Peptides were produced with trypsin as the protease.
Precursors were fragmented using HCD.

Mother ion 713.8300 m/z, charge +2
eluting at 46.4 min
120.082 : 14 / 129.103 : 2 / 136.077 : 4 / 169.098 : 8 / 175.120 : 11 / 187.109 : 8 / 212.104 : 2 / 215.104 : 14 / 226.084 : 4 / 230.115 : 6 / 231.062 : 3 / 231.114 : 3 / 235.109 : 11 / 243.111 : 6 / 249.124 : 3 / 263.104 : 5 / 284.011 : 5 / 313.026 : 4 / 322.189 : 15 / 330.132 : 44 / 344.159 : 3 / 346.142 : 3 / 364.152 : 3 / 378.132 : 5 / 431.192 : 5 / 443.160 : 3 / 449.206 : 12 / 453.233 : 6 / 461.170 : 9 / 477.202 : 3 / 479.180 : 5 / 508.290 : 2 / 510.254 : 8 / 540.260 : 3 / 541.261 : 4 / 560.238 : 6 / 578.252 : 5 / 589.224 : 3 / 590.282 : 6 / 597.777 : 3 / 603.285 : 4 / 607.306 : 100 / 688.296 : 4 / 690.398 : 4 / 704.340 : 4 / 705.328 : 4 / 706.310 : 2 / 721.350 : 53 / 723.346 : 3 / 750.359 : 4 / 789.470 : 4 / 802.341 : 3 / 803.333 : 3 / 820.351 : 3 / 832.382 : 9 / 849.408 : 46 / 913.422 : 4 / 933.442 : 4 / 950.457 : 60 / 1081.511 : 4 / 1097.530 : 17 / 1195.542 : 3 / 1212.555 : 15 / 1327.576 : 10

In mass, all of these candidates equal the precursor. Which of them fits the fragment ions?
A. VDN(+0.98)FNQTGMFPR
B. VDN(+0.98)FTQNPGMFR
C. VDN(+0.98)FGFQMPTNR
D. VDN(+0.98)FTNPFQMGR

B. Matches among the b and y ions: 10 for A, 17 for B, 8 for C and 10 for D.

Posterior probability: 99%
Peak annotations:
- immonium F, 120.082
- y1, 175.120
- a2, 187.109
- int. NP, 212.104
- b2, 215.104
- int. TQ, 230.115
- int. DN(+0.98), 231.062
- int. FT-H2O, 231.114
- int. N(+0.98)F-CO, 235.109
- int. QN, 243.111
- int. FT, 249.124
- int. N(+0.98)F, 263.104
- y2, 322.189
- b3, 330.132
- int. TQN, 344.159
- int. N(+0.98)FT-H2O, 346.142
- int. N(+0.98)FT, 364.152
- int. DN(+0.98)F, 378.132
- a4, 449.206
- y3, 453.233
- b4, 477.202
- int. DN(+0.98)FT, 479.180
- y4, 510.254
- y9-H2O²⁺, 540.260
- b5-H2O, 560.238
- b5, 578.252
- y5-NH3, 590.282
- y10-H2O²⁺, 597.777
- y5, 607.306
- b6-H2O, 688.296
- b6, 706.310
- y6, 721.350
- b7-H2O, 802.341
- b7-NH3, 803.333
- b7, 820.351
- y7-NH3, 832.382
- y7, 849.408
- y8, 950.457
- y9, 1097.530
- y10, 1212.555
- y11, 1327.576